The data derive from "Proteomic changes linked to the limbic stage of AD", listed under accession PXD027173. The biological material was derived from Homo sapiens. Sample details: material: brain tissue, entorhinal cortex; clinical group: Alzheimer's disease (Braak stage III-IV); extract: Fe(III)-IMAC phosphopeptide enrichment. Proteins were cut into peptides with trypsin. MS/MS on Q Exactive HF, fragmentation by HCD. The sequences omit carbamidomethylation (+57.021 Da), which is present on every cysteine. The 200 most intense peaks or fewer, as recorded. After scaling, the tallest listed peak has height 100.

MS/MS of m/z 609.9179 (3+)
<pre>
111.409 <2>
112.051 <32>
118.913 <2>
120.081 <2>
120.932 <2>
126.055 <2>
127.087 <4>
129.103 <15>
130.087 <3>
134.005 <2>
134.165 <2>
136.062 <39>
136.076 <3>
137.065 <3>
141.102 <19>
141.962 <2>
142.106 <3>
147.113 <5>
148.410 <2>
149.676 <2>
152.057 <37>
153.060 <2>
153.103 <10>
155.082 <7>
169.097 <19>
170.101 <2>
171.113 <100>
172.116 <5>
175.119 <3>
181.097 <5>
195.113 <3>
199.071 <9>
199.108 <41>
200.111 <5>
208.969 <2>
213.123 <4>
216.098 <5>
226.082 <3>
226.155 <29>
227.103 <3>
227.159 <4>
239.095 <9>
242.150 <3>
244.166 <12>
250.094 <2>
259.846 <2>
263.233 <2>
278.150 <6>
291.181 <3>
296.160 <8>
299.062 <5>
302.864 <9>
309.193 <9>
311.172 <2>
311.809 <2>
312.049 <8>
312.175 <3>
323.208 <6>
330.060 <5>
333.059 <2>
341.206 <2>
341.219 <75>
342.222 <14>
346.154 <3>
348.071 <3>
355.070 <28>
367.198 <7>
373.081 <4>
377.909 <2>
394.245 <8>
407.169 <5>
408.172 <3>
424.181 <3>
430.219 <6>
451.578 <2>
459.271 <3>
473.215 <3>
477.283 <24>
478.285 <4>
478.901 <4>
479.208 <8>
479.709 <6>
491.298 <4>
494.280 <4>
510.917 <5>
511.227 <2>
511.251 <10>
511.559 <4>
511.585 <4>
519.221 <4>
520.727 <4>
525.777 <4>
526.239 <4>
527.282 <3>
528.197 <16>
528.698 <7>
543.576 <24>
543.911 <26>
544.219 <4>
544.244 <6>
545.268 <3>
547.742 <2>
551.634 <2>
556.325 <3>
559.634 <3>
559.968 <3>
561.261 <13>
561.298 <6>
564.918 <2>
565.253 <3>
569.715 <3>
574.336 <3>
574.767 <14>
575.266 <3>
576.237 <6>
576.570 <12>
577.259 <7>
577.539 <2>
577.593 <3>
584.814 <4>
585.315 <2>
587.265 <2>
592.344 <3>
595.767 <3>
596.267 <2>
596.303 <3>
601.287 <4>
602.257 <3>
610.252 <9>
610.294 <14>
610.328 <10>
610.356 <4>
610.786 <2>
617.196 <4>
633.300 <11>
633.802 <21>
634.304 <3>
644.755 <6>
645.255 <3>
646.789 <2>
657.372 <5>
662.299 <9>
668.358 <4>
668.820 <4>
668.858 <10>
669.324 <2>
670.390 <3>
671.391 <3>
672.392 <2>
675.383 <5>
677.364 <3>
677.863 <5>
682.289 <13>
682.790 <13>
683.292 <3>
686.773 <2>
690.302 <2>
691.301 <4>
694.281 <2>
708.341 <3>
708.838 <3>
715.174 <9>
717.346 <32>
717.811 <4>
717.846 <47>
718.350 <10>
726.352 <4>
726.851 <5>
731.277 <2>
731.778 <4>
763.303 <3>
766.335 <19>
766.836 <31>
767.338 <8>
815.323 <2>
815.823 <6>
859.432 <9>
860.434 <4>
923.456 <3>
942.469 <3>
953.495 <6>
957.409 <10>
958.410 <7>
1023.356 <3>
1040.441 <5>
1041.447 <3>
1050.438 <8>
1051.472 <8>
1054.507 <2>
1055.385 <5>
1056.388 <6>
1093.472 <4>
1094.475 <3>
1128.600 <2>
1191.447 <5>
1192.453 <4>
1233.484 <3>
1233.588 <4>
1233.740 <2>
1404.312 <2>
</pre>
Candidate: TPPAPKT[+79.9663]PPS[+79.9663]S[+79.9663]GEPPK (very likely, 95%)
Formula: C71H117N18O32P3
Error: +1.3 ppm
Intensity explained: 39%
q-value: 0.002
Source protein: Microtubule-associated protein tau (MAPT, P10636)
Residues: 492-507
Taxon: Homo sapiens
Annotation: 129.10 is y1-H2O, 130.09 is y1-NH3, 147.11 is y1, 171.11 is y3++, 181.10 is b2-H2O, 199.11 is b2, 200.11 is b2 isotope, 226.16 is y2-H2O, 227.16 is y2-H2O isotope, 244.17 is y2, 278.15 is b3-H2O, 296.16 is b3, 323.21 is y3-H2O, 341.22 is y3, 342.22 is y3 isotope, 367.20 is b4, 394.25 is internal PAPK, 407.17 is internal PKT[+79.9663], 408.17 is internal PKT[+79.9663] isotope, 479.21 is y9-H3PO4++, 479.71 is y9-H3PO4++ isotope, 491.30 is internal PPAPK, 527.28 is y5, 528.20 is y9++, 528.70 is y9++ isotope, 569.72 is y10-H3PO4++, 574.34 is b6-H2O, 576.24 is y15+++, 576.57 is y15+++ isotope, 577.26 is parent-H3PO4+++, 577.59 is parent-H3PO4+++ isotope, 592.34 is b6, 596.30 is y6-H3PO4, 675.38 is b7-H3PO4, 682.29 is y12-H3PO4++, 682.79 is y12-H3PO4++ isotope, 683.29 is y12-H3PO4++ 2nd isotope, 694.28 is y6, 715.17 is internal PPS[+79.9663]S[+79.9663]GE, 717.81 is y13-H3PO4++, 731.28 is y12++, 731.78 is y12++ isotope, 763.30 is y7-H3PO4, 766.34 is y14-H3PO4++, 766.84 is y14-H3PO4++ isotope, 767.34 is y14-H3PO4++ 2nd isotope, 815.32 is y14++, 957.41 is y9-H3PO4, 958.41 is y9-H3PO4 isotope, 1055.39 is y9, 1056.39 is y9 isotope